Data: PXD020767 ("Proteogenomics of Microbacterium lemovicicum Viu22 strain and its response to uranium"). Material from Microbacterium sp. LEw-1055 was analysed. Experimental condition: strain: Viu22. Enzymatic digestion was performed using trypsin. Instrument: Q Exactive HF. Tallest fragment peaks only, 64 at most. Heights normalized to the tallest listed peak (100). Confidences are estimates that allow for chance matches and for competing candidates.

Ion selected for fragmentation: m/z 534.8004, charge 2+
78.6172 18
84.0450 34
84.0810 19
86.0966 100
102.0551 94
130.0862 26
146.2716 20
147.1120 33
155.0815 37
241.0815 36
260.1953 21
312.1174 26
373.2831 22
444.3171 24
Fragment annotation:
86.0966	imm(L/I)
102.0551	imm(E)
155.0815	a(2)
84.0450	a(1)
147.1120	y(1)
312.1174	b(3)
130.0862	y(1)-NH3
444.3171	y(4)
373.2831	y(3)
260.1953	y(2)
84.0810	imm(K-NH3)
Rank 1: [-17.0265]-QAEEALAILK (0.99)
Modified residues: cyclisation to pyroglutamate on the N-terminus
Molecular formula: C48H81N11O16
Mass error: -0.0 ppm
Intensity explained: 86%
Cleavages seen: 5 of 9
Protein: Large ribosomal subunit protein uL22 (rplV, A0A147F585)
Protein positions: 29-38